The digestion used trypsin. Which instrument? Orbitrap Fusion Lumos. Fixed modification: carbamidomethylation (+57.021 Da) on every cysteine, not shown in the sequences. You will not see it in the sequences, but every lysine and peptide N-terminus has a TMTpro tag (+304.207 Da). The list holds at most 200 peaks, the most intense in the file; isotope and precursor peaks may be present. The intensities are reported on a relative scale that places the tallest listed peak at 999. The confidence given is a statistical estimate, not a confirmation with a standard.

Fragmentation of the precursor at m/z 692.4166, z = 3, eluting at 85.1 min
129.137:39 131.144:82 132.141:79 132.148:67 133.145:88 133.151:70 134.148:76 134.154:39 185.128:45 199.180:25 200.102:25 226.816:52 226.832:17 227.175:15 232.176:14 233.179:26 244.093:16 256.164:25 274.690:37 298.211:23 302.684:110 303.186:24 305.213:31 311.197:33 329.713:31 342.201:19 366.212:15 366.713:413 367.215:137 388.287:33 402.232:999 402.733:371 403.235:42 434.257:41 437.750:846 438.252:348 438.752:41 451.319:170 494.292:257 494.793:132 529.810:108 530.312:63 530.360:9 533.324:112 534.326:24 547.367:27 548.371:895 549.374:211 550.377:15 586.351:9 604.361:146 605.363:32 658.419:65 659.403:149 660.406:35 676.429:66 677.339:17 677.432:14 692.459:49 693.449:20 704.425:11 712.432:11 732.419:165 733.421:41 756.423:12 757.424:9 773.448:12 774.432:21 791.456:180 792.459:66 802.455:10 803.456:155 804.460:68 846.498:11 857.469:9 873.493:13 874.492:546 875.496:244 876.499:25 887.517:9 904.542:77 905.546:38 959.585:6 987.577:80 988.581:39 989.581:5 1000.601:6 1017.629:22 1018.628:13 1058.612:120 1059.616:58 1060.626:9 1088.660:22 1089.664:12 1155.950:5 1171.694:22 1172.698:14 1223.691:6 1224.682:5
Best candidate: EVAQAAIALIDQPK - 0.99
Mods: only the fixed ones
Elemental formula: C81[13C]14H161N19[15N]4O27
Mass error: -0.2 ppm
Bonds covered: 13 of 13
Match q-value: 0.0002
Precursor neutral mass: 2074.228 Da
Order not fixed by the main ion series: none
Annotation: 548.371 is y2; 874.492 is b6; 875.496 is b6 13C; 549.374 is y2 13C; 791.456 is y4; 451.319 is y1; 732.419 is b4; 803.456 is b5; 659.403 is y3-NH3; 604.361 is b3; 1058.612 is b8; 533.324 is b2; 133.145 is reporter; 131.144 is reporter; 987.577 is b7; 132.141 is reporter; 904.542 is y5; 134.148 is reporter; 133.151 is reporter; 804.460 is b5 13C; 132.148 is reporter; 792.459 is y4 13C; 676.429 is y3; 658.419 is y3-H2O; 1059.616 is b8 13C; 185.128 is int. AI; 733.421 is b4 13C; 434.257 is b1; 129.137 is reporter; 134.154 is reporter; 988.581 is b7 13C; 905.546 is y5 13C; 274.690 is y2 2+; 660.406 is y3-NH3 13C; 605.363 is b3 13C; 305.213 is tag ion; 876.499 is b6 13C2; 200.102 is int. AQ; 199.180 is int. LI-CO; 256.164 is int. AAI; 534.326 is b2 13C; 298.211 is int. IAL; 1088.660 is y7; 1171.694 is b9; 1017.629 is y6; 774.432 is y4-NH3; 342.201 is int. LID; 244.093 is int. DQ; 550.377 is y2 13C2; 227.175 is int. LI; 1172.698 is b9 13C; 677.432 is y3 13C; 1018.628 is y6 13C; 773.448 is y4-H2O; 1089.664 is y7 13C; 846.498 is a6; 704.425 is a4; 586.351 is b3-H2O; 1060.626 is b8 13C2; 857.469 is b6-NH3; 530.360 is y2-H2O; 887.517 is y5-NH3; 1000.601 is y6-NH3; 959.585 is a7; 989.581 is b7 13C2